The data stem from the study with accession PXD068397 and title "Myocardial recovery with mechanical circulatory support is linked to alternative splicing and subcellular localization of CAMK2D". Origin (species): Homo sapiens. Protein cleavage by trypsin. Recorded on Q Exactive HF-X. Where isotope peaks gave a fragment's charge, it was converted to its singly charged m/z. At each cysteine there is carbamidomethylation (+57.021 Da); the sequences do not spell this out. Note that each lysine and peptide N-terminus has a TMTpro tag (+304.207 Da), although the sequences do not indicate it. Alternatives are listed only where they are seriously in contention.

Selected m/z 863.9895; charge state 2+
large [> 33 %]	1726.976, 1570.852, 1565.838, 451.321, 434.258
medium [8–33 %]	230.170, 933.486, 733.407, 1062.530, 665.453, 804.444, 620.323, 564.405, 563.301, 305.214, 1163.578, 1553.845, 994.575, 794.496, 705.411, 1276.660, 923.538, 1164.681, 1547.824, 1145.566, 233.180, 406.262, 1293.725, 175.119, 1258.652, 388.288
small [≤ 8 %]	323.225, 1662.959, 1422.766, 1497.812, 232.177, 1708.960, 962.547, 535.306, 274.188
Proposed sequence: EEGLAEETLK (99%)
Calculated mass: 1725.9646 Da
Precursor mass error: -0.1 ppm
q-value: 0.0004
Source protein: WASH complex subunit 4 (WASHC4, Q2M389)
Position in protein: 959-968
Taxon: Homo sapiens
Order not shown by the fragments: none
Assigned peaks: {"y1 +K": 451.321, "y2 +L": 564.405, "y3 +T": 665.453, "y4 +E": 794.496, "y5 +E": 923.538, "y6 +A": 994.575, "y8 +GL": 1164.681, "y9 +E": 1293.725, "b1 +E": 434.258, "b2 +E": 563.301, "b3 +G": 620.323, "b4 +L": 733.407, "b5 +A": 804.444, "b6 +E": 933.486, "b7 +E": 1062.530, "b8 +T": 1163.578, "b9 +L": 1276.660, "b8-H2O": 1145.566, "b9-H2O": 1258.652, "a1": 406.262, "a2": 535.306, "a4": 705.411, "p": 1726.976, "tag ion": 305.214}